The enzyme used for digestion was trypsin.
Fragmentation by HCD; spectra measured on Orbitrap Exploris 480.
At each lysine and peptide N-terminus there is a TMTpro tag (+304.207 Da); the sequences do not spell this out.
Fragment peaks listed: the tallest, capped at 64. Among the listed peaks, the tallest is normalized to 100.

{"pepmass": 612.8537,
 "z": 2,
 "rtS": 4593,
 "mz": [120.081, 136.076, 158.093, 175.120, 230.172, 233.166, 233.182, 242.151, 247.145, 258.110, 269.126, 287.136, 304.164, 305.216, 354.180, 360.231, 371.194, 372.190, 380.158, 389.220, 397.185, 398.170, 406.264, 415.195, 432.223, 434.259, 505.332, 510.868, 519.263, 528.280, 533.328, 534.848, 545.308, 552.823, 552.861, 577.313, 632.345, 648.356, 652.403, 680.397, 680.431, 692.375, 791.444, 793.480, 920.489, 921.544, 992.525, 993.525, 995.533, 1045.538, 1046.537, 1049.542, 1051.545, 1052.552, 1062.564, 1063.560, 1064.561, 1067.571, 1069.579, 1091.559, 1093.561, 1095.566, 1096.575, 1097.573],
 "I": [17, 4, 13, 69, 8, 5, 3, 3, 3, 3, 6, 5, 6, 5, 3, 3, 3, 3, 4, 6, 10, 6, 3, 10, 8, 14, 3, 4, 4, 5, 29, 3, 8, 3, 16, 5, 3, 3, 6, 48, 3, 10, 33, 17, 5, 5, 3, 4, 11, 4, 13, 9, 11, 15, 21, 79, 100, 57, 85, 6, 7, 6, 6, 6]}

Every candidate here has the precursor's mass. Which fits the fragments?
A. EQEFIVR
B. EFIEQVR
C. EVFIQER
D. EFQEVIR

Pick C, EVFIQER. How many b and y ions does each candidate match? 3 for A, 3 for B, 11 for C and 3 for D.

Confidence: 0.99
Annotated peaks: 120.081 imm. F | 158.093 y1-NH3 | 175.120 y1 | 287.136 y2-NH3 | 304.164 y2 | 305.216 tag ion | 360.231 internal VFI | 371.194 internal IQE | 389.220 internal FIQ | 406.264 a1 | 415.195 y3-NH3 | 432.223 y3 | 434.259 b1 | 505.332 a2 | 528.280 y4-NH3 | 533.328 b2 | 545.308 y4 | 652.403 a3 | 680.397 b3 | 692.375 y5 | 791.444 y6 | 793.480 b4 | 921.544 b5